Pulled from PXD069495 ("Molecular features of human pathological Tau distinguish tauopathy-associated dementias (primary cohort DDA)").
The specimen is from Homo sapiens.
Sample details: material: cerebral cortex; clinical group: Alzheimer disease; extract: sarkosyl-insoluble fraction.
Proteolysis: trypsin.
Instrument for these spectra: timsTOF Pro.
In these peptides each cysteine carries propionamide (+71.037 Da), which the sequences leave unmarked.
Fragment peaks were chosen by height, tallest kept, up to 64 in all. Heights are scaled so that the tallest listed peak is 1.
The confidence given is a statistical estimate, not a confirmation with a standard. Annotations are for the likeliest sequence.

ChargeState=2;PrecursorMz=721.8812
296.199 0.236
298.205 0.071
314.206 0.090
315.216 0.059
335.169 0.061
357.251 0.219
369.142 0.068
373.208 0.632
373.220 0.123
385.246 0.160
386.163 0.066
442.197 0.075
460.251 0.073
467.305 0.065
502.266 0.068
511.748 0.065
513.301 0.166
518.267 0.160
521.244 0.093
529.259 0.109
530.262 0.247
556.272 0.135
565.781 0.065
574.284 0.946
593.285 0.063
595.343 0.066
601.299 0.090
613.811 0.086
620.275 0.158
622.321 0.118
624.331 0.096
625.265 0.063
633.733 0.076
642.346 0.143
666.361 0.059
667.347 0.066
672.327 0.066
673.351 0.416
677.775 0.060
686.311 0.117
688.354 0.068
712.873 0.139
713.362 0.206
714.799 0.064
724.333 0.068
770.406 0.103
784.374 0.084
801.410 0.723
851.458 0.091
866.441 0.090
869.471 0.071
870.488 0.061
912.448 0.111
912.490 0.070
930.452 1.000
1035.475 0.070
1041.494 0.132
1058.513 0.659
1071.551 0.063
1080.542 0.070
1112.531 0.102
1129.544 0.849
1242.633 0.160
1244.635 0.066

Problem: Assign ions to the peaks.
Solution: 373.208 is y3 +PEK; 574.284 is y6 +GGS; 673.351 is y7 +V; 801.410 is y8 +Q; 930.452 is y9 +E; 1058.513 is y10 +Q; 1129.544 is y11 +A; 1242.633 is y12 +L; 314.206 is b3 +LSL; 385.246 is b4 +A; 513.301 is b5 +Q; 642.346 is b6 +E; 770.406 is b7 +Q; 869.471 is b8 +V; 556.272 is y6-H2O; 784.374 is y8-NH3; 912.448 is y9-H2O; 1041.494 is y10-NH3; 521.244 is y10-NH3 2+; 1112.531 is y11-NH3; 296.199 is b3-H2O; 624.331 is b6-H2O; 851.458 is b8-H2O; 357.251 is a4; 712.873 is precursor-H2O 2+; 713.362 is precursor-NH3 2+

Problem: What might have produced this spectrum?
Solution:
  LSLAQEQVGGSPEK (prob. 99%)